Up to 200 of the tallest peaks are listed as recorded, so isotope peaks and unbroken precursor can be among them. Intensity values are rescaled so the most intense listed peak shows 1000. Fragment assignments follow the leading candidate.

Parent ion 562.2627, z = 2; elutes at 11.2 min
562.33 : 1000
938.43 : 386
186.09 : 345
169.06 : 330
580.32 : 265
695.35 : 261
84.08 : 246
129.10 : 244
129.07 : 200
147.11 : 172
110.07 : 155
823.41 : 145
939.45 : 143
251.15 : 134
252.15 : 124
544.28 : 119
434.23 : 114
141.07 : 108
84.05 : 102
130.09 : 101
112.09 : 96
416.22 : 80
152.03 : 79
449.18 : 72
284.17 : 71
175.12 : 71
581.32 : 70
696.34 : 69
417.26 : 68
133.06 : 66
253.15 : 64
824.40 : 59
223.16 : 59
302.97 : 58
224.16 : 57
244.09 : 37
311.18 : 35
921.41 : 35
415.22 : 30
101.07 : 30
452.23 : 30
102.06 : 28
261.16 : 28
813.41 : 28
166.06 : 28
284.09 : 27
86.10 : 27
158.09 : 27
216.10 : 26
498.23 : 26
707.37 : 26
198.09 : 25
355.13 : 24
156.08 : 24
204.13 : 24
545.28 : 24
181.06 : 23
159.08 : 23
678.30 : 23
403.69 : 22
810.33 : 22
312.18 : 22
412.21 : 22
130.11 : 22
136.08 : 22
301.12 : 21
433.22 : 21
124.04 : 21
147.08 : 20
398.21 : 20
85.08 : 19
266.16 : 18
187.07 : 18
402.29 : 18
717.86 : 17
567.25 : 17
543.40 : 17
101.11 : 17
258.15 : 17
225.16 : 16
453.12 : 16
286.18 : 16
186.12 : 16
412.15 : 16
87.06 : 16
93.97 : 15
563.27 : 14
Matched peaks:
Imm-Q-NH3	84.05
Imm-K-NH3	84.08
Imm-K-NH3 isotope	85.08
Imm-Q	101.07
Imm-K	101.11
Imm-R-NH3	112.09
y1-H2O	129.10
y1-NH3	130.09
y1-H2O isotope	130.11
Imm-Y	136.08
y1	147.11
a2	158.09
b2-NH3	169.06
b2	186.09
y2-H2O	186.12
y2	204.13
internal QN[Deamidated]-CO	216.10
internal QN[Deamidated]	244.09
y3	261.16
b3-NH3	284.09
b3	301.12
y7-NH3^2+	403.69
b4-NH3	412.15
y7^2+	412.21
y4	417.26
y5	580.32
y5 isotope	581.32
y6	695.35
y7	823.41
y8-NH3	921.41
y8	938.43
Possible sequences:
1) GQN[Deamidated]QDYRGGK (prob. 99%)
PTMs: deamidation on N3 | Protein: Nucleolin (NCL, P19338) | Residues the ladder does not order: G1-Q2

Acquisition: The sample under study is from Homo sapiens. Recorded for this sample: material: cell line; strain: OVCAR3. Digested with trypsin. The data were collected using HCD fragmentation.